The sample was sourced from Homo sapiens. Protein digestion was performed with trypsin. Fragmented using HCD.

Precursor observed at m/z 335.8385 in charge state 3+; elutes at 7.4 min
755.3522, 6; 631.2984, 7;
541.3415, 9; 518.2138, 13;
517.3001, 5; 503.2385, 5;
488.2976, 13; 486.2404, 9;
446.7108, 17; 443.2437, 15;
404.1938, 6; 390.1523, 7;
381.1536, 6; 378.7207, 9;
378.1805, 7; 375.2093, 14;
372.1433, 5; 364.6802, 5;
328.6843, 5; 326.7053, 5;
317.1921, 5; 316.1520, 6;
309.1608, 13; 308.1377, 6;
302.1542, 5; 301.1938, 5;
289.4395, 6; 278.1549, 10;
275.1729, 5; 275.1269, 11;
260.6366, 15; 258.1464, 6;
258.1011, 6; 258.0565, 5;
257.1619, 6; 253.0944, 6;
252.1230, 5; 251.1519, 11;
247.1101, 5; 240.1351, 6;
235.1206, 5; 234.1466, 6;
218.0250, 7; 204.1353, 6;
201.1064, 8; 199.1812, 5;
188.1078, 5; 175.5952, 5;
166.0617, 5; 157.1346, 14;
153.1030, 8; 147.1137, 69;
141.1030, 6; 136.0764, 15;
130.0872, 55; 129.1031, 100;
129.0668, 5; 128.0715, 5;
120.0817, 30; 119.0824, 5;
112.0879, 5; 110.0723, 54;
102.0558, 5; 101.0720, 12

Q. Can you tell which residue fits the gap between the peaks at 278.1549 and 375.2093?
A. The separation is 97.0544, consistent with proline (P) at residue mass 97.0528.

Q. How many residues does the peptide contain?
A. 8 residues long.

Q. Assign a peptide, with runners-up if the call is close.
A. IHHDQPMK 0.99

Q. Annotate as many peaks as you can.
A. 101.07 -> imm(Q) | 110.07 -> imm(H) | 129.10 -> y1-H2O | 130.09 -> y1-NH3 | 147.11 -> y1 | 188.11 -> y3++ | 251.15 -> b2 | 252.12 -> b4++ | 278.15 -> y2 | 316.15 -> b5++ | 364.68 -> b6++ | 375.21 -> y3 | 378.18 -> y6++ | 381.15 -> internal HDQ | 390.15 -> internal HHD | 446.71 -> y7++ | 486.24 -> y4-NH3 | 503.24 -> b4 | 518.21 -> internal HHDQ | 631.30 -> b5 | 755.35 -> y6